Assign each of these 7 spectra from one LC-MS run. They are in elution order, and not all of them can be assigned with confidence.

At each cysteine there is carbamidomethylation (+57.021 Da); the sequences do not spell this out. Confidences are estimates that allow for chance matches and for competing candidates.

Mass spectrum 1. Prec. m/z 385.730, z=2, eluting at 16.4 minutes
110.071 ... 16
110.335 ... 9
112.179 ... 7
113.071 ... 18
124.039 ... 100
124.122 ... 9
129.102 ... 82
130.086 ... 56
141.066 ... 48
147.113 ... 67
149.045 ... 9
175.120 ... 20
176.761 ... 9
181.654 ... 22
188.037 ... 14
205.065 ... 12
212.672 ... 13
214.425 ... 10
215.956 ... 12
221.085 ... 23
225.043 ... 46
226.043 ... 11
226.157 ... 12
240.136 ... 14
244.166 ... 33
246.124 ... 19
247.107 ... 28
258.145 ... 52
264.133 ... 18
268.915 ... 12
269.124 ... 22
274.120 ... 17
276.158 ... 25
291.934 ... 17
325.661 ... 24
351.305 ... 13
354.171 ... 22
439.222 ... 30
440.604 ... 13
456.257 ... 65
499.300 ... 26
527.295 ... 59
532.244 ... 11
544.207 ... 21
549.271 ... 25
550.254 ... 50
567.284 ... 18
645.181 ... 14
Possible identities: {"RVAEAPK": "likely"}
Assignments: 129.102: y(1)-H2O | 130.086: y(1)-NH3 | 147.113: y(1) | 226.157: y(2)-H2O | 244.166: y(2) | 258.145: y(5) 2+ | 456.257: b(4) | 499.300: a(5) | 527.295: b(5)

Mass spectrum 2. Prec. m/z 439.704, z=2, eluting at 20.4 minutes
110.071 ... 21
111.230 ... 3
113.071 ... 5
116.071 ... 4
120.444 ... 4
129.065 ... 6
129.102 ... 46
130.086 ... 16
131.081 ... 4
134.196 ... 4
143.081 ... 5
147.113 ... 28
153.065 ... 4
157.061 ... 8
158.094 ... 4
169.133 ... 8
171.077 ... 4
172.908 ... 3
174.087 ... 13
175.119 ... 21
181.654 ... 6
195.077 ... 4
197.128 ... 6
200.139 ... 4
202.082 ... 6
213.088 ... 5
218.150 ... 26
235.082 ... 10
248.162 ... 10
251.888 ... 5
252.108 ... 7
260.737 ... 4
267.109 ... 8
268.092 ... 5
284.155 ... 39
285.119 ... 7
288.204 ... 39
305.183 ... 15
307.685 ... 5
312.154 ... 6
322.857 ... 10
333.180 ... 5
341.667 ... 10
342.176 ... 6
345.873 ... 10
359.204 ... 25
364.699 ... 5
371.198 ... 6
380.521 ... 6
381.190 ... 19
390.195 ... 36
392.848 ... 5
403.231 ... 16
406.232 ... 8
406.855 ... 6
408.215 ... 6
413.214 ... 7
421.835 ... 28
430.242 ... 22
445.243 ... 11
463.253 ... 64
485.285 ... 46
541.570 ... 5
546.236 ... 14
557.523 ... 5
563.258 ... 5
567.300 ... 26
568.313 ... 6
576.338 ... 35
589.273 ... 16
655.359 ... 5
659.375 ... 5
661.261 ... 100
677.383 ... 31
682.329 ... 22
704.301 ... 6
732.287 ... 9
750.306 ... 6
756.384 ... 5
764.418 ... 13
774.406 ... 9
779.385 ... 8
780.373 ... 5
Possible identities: none found
Several fragments fit a peptide of similar m/z: NSTIGTGTK, 2+, precursor 439.73. Ions: 147.113: y(1) | 202.082: b(2) | 248.162: y(2) | 305.183: y(3) | 406.232: y(4) | 463.253: y(5) | 576.338: y(6) | 677.383: y(7) | 764.418: y(8)

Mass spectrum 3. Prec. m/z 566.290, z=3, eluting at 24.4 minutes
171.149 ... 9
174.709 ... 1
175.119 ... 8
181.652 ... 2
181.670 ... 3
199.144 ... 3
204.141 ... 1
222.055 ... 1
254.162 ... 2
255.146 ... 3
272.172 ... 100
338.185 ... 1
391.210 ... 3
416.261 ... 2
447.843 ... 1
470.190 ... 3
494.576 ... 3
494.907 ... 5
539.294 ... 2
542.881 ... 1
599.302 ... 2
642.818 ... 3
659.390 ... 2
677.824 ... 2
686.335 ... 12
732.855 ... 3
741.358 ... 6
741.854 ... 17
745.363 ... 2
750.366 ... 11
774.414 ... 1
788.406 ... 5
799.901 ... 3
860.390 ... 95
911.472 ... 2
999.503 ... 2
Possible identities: none found

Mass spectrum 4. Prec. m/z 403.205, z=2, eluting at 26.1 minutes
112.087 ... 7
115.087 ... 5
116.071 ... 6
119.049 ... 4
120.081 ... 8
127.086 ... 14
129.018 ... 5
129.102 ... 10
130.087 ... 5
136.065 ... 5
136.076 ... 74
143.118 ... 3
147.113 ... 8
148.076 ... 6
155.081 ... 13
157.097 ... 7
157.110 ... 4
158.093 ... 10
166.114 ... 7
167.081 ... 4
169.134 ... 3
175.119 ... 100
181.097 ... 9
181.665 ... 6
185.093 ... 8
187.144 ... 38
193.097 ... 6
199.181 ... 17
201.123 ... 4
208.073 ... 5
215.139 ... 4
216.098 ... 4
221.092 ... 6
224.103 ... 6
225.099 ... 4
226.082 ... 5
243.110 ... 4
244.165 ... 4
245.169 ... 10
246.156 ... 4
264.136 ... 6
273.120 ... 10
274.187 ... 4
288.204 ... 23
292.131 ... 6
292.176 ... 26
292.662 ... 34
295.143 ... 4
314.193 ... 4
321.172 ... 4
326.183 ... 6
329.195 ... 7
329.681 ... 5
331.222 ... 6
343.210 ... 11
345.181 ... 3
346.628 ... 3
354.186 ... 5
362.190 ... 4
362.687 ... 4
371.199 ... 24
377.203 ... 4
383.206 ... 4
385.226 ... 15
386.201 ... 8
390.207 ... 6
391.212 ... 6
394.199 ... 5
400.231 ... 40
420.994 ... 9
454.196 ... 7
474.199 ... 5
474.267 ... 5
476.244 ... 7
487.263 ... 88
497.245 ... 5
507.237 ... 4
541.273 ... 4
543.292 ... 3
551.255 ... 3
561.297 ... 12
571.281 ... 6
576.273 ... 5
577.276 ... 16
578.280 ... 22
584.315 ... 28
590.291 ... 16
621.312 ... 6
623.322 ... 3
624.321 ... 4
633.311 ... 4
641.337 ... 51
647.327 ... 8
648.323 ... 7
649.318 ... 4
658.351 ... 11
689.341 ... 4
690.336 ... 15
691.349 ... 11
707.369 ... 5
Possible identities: not identified
Several fragments fit a peptide of similar m/z: YGPSGPAR, 2+, precursor 402.70. Ions: 175.119: y(1) | 221.092: b(2) | 246.156: y(2) | 343.210: y(3) | 400.231: y(4) | 487.263: y(5) | 584.315: y(6) | 641.337: y(7)

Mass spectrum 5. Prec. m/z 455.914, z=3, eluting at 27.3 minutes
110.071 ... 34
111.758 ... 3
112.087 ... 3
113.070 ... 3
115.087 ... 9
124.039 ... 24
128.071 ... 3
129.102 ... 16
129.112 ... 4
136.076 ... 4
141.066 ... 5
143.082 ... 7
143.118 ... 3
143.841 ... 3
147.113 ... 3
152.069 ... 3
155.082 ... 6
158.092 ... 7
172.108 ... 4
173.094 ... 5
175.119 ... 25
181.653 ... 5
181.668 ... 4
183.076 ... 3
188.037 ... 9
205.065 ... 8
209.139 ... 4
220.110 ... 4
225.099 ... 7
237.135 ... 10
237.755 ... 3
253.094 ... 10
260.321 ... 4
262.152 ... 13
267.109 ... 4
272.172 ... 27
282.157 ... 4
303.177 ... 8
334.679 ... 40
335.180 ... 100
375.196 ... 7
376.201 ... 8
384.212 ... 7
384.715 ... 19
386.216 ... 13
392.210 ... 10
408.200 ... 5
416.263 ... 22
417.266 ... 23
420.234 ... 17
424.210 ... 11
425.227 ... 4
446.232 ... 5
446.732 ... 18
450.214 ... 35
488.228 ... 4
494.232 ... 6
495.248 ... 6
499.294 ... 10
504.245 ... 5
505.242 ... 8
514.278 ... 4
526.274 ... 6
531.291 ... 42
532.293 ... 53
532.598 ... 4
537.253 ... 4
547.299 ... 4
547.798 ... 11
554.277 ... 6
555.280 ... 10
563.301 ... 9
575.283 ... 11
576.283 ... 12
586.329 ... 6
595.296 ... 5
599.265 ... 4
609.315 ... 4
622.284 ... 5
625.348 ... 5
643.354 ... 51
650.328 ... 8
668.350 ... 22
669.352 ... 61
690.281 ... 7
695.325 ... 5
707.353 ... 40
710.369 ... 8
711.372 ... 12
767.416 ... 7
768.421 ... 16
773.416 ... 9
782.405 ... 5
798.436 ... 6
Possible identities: no reliable match
Several fragments fit a peptide of similar m/z: AAVHDLAGR, 2+, precursor 455.25. Ions: 143.082: b(2) | 175.119: y(1) | 303.177: y(3) | 416.263: y(4) | 531.291: y(5) | 668.350: y(6) | 767.416: y(7)

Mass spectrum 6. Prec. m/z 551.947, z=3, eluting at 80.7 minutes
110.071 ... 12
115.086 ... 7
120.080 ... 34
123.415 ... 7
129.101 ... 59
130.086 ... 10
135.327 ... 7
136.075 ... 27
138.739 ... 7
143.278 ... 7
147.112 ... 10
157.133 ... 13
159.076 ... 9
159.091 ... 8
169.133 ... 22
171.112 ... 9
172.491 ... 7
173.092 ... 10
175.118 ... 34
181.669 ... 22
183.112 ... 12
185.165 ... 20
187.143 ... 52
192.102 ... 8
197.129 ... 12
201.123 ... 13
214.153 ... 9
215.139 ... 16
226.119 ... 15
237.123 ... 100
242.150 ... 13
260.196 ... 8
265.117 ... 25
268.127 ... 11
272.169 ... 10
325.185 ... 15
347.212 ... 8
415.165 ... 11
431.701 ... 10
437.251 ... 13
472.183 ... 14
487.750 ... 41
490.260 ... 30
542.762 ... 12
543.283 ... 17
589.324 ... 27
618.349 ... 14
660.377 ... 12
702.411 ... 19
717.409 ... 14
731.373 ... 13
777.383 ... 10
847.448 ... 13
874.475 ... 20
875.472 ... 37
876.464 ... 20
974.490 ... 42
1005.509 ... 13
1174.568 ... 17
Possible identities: no peptide assigned

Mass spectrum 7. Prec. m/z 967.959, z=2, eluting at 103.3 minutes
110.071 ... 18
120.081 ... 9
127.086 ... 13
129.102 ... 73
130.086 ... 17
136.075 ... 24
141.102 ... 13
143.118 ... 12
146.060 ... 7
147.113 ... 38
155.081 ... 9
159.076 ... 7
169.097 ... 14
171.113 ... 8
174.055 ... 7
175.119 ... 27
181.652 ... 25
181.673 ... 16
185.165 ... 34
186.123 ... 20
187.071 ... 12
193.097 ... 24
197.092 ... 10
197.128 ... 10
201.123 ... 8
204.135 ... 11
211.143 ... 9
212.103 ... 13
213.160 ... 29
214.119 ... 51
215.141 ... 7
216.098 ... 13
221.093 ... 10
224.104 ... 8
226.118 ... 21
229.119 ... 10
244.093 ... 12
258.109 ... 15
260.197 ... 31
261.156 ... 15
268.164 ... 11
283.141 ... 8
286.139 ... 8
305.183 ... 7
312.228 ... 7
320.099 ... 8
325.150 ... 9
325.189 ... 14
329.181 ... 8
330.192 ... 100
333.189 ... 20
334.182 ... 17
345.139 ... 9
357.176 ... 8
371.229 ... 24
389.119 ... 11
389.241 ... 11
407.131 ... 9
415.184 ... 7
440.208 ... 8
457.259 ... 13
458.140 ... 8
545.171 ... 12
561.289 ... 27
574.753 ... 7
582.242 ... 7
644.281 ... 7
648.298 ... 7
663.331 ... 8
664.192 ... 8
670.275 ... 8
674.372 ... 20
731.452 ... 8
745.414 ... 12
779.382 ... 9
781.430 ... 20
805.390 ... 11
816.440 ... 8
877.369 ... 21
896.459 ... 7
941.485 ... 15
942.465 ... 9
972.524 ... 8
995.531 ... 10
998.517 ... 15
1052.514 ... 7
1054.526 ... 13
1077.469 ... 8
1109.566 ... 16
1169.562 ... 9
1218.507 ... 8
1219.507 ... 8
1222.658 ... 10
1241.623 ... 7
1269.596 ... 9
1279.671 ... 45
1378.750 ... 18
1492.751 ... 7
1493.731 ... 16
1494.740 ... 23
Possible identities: no confident match

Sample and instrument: Sample source (organism): Mycobacterium tuberculosis H37Rv. The protease used was trypsin. Run on Orbitrap Eclipse.